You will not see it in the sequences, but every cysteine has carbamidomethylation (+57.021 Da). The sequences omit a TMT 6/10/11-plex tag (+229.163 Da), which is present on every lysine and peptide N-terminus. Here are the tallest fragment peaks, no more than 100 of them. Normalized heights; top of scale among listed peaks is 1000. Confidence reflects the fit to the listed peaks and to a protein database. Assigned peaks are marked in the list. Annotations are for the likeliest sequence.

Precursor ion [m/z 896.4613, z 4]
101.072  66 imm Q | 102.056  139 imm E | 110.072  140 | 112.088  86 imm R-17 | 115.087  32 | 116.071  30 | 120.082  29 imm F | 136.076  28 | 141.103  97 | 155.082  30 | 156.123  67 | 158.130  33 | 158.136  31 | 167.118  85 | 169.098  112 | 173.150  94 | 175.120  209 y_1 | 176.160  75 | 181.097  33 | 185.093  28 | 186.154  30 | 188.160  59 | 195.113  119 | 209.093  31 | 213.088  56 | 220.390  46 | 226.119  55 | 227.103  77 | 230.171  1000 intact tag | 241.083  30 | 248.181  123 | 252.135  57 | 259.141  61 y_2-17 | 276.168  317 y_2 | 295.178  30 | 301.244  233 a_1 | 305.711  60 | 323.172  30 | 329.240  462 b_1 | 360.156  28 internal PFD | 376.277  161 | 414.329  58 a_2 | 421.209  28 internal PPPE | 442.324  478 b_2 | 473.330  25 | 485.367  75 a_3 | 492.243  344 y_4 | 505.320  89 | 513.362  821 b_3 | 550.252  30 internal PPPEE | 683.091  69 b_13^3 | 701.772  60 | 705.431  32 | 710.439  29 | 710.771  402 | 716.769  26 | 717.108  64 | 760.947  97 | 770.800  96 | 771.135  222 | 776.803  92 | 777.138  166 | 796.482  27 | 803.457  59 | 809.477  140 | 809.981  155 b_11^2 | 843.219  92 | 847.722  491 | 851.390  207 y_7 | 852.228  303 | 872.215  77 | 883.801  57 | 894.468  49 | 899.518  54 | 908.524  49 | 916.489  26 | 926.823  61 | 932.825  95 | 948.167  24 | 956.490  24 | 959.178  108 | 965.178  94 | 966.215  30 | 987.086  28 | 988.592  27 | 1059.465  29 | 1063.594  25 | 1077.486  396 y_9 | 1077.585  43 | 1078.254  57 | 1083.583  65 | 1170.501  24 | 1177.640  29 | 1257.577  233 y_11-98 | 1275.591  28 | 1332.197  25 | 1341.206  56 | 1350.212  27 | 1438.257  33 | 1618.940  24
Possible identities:
- VLAPPPEEAQKAKT[Phospho]PT[Phospho]PEPFDSETR (probable)
Molecular formula: C145[13C]12H253N34[15N]3O53P2
Calculated monoisotopic mass: 3581.8028 Da
Intensity explained: 49%
Bond coverage: 10 of 24
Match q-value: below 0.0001
Source protein: Nuclear receptor-binding protein 2 (Nrbp2, Q91V36)
Taxon: Mus musculus
Observed mass: 3581.816 Da

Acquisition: Material from Mus musculus was analysed. The sample: method: TMT labelled, phosphopeptide enrichment, LC-MS/MS. The peptides result from digestion with trypsin. Fragmented using HCD.